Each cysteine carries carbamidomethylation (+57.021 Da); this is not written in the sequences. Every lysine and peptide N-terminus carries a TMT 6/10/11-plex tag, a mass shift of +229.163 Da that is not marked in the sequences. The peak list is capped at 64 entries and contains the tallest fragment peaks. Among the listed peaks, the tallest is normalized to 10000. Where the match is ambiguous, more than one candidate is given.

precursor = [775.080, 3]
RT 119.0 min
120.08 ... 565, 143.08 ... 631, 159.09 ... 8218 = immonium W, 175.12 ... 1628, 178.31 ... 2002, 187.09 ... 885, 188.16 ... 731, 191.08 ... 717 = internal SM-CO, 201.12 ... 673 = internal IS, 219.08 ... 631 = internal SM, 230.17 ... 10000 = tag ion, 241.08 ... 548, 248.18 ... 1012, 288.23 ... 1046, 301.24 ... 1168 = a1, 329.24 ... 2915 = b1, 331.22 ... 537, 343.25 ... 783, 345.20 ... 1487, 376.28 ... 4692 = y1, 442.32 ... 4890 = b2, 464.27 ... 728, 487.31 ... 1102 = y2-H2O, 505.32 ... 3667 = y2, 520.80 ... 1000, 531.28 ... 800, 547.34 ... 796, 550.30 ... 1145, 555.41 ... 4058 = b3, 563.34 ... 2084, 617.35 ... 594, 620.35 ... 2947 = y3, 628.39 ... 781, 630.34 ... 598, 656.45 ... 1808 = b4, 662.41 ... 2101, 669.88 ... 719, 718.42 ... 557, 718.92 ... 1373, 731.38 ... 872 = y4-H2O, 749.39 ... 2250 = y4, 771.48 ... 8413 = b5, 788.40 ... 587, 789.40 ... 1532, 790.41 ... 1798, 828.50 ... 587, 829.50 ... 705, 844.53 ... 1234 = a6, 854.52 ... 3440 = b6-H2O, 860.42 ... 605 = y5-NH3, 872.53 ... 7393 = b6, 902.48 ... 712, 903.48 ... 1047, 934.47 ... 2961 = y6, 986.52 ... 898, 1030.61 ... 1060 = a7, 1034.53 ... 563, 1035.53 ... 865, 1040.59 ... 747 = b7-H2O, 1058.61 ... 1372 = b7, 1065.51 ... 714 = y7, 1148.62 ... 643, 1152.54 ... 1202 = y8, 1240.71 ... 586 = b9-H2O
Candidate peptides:
  VLITDTWISMGQEDEK [confident, 99%]
PTMs: only the fixed ones; Intensity explained: 70%; Bond coverage: 14 of 15; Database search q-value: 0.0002; Source protein: Ornithine transcarbamylase, mitochondrial (Otc, P11725); Protein's organism: Mus musculus; Termini: one end was not made by the enzyme; Stretches of unproven order: G11-Q12

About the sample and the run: Source organism: Mus musculus. Cleavage enzyme: trypsin. The instrument in this experiment was Orbitrap Fusion Lumos; ions were fragmented by HCD.